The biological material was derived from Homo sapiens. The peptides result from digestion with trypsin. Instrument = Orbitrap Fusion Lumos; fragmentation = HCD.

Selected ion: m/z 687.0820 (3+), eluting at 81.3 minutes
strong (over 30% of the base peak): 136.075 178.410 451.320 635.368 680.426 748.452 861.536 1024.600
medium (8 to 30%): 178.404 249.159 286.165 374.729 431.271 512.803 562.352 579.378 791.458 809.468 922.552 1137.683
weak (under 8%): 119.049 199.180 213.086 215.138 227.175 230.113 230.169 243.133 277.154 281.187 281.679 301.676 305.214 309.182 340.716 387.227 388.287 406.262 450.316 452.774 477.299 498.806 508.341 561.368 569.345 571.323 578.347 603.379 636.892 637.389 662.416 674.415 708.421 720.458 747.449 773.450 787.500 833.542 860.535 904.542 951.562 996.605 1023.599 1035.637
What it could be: {"[+304.2071]-TATGLLYIIETQK[+304.2071]": "secure"}
Modifications: a TMTpro tag on the N-terminus and a TMTpro tag on K13 | Precursor mass error: +1.0 ppm | Cleavages seen: 12 of 12 | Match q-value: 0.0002 | From protein: Intermembrane lipid transfer protein VPS13A (VPS13A, Q96RL7) | Protein's organism: Homo sapiens | Neutral mass: 2058.224 Da | Residues whose order the peaks leave open: none
Peak labels: 861.536 -> b6, 748.452 -> b5, 1024.600 -> b7, 136.075 -> imm(Y), 451.320 -> y1, 680.426 -> y3, 635.368 -> b4, 809.468 -> y4, 579.378 -> y2, 922.552 -> y5, 1137.683 -> b8, 791.458 -> y4-H2O, 562.352 -> y2-NH3, 249.159 -> LY-CO internal, 996.605 -> a7, 720.458 -> a5, 243.133 -> IE internal, 199.180 -> LL-CO internal, 904.542 -> y5-H2O, 277.154 -> LY internal, 1035.637 -> y6, 305.214 -> intact tag, 406.262 -> b1, 578.347 -> b3, 477.299 -> b2, 833.542 -> a6, 561.368 -> y2-H2O, 340.716 -> y3 2+, 215.138 -> IE-CO internal, 227.175 -> LL internal, 230.113 -> TQ internal, 281.679 -> y2-NH3 2+, 452.774 -> y5-H2O 2+, 662.416 -> y3-H2O